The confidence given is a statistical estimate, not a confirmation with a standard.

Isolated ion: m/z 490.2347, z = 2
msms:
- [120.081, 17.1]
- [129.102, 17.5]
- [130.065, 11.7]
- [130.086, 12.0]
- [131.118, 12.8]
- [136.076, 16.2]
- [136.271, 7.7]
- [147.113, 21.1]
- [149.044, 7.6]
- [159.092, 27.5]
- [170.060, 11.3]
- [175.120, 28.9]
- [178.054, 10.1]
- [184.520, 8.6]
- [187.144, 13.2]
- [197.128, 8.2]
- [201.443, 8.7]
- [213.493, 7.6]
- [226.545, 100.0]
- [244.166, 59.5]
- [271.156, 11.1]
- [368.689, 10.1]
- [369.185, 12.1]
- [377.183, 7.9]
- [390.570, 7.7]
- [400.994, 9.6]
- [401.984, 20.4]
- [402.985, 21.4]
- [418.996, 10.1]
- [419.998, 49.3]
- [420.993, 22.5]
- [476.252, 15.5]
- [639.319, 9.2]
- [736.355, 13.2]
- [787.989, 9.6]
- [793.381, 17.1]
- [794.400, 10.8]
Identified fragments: Imm-Y at 136.076, Imm-W at 159.092, y1 at 175.120, y6(2+) at 368.689, y3 at 377.183, y4 at 476.252, y5 at 639.319, y6 at 736.355, y7 at 793.381
Best candidate: WGPYVSDR 99%
PTMs: none
Calculated mass: 978.4559 Da
Mass error: -1.1 ppm
Cleavages seen: 6 of 7
Source protein: Uncharacterized protein (FOMPIDRAFT_97689, S8E459)
Location: 106-113
Measured neutral mass: 978.455 Da
Order taken from the database: S6-D7

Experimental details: The sample is from Fomitopsis pinicola. The proteins underwent trypsin digestion. Acquired on Orbitrap Exploris 480.